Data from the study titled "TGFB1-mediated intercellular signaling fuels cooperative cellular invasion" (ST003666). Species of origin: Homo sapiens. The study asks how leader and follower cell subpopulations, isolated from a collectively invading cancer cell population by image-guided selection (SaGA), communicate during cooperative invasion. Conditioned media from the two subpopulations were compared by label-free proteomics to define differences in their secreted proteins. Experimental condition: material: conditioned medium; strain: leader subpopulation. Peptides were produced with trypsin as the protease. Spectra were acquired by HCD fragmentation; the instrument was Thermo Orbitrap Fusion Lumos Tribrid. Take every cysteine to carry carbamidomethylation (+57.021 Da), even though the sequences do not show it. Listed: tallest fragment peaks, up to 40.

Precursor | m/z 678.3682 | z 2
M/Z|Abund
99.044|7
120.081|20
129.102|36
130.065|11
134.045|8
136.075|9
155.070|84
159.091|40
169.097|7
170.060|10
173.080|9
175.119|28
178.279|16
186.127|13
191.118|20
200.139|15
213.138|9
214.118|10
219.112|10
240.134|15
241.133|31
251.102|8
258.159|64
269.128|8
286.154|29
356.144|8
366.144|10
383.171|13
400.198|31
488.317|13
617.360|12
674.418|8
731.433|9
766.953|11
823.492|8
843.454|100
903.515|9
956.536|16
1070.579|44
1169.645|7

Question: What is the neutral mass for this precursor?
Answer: M = (m/z − 1.00728) × 2 = 1354.722 Da.

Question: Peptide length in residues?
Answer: Peptide length = 11 residues.

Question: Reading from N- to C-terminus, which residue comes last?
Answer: Arginine, i.e. R.

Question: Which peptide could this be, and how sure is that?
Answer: WVNLPEESLLR
Probability: 99%
Next best: none

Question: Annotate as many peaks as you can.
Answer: y1 175.119 | y4 488.317 | y5 617.360 | y7 843.454 | y8 956.536 | y9 1070.579 | y10 1169.645 | b2 286.154 | b3 400.198 | b3-NH3 383.171 | a2 258.159 | int. VN 214.118 | int. PEE 356.144 | imm. W 159.091

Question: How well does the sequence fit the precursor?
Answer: Error in ppm: -2.0 (calculated m/z 678.3695).